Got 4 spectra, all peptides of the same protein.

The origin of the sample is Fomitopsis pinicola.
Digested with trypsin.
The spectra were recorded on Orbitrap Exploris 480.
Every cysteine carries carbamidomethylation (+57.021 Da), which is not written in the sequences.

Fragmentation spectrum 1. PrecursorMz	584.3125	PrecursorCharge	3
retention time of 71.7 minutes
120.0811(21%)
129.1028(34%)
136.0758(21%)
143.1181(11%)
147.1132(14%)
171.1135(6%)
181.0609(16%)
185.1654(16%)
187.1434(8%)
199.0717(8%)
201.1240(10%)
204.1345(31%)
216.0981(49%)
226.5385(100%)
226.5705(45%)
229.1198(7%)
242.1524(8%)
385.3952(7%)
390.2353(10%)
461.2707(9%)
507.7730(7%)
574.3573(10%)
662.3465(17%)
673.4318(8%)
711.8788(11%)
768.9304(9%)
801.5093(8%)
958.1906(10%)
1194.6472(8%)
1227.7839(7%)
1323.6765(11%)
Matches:
1. SQLVEDYDKVLASVGK: 99%
Fragment matches: y1-H2O = 129.1028; imm Y = 136.0758; y1 = 147.1132; b2-NH3 = 199.0717; VE-CO internal = 201.1240; y2 = 204.1345; b2 = 216.0981; VE internal = 229.1198; QL internal = 242.1524; y4 = 390.2353; y5 = 461.2707; y6 = 574.3573; y12++ = 662.3465; y7 = 673.4318; y13++ = 711.8788; y8 = 801.5093; y11 = 1194.6472; y12 = 1323.6765

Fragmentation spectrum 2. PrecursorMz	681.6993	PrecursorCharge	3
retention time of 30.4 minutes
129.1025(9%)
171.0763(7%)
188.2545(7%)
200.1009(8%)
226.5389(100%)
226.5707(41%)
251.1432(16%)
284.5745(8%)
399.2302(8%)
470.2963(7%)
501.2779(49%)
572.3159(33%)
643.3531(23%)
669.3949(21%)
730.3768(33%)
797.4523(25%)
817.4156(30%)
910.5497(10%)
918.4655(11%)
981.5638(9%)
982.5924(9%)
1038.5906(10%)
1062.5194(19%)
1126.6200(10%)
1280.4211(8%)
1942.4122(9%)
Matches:
1. KLVEAQQLAGSTSSAAPAGTR: 99%
Fragment matches: y5++ = 251.1432; b7++ = 399.2302; b4 = 470.2963; y5 = 501.2779; y6 = 572.3159; y7 = 643.3531; b6 = 669.3949; b7 = 797.4523; y9 = 817.4156; y10 = 918.4655; b10 = 1038.5906; y12 = 1062.5194

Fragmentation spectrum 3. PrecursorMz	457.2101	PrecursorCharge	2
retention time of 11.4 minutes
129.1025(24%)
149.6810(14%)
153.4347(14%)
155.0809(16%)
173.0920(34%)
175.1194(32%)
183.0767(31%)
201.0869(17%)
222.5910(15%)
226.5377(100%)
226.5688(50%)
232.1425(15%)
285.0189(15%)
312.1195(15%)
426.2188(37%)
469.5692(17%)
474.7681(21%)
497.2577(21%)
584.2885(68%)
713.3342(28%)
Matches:
1. EAESAGHGR: 99%
Fragment matches: a2 = 173.0920; y1 = 175.1194; b2-H2O = 183.0767; b2 = 201.0869; y2 = 232.1425; b3-H2O = 312.1195; y4 = 426.2188; y5 = 497.2577; y6 = 584.2885; y7 = 713.3342

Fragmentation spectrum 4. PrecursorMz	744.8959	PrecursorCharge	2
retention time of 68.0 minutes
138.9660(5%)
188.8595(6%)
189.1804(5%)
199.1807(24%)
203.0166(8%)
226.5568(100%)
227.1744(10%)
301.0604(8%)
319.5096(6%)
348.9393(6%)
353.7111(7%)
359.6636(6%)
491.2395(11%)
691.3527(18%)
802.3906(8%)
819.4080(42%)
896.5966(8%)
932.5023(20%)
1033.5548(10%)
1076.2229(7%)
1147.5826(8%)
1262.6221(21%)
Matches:
1. LLDNTIQSLGQMR: 99%
Fragment matches: a2 = 199.1807; b2 = 227.1744; y4 = 491.2395; y6 = 691.3527; y7-NH3 = 802.3906; y7 = 819.4080; y8 = 932.5023; y9 = 1033.5548; y10 = 1147.5826; y11 = 1262.6221

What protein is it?
Signal recognition particle subunit SRP68 (FOMPIDRAFT_1051844, S8FI71, Fomitopsis schrenkii).

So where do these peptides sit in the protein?
SQLVEDYDKVLASVGK (245-260), EAESAGHGR (261-269), KLVEAQQLAGSTSSAAPAGTR (355-375), LLDNTIQSLGQMR (438-450).

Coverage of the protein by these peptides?
They account for 59 of the protein's 647 residues (9%).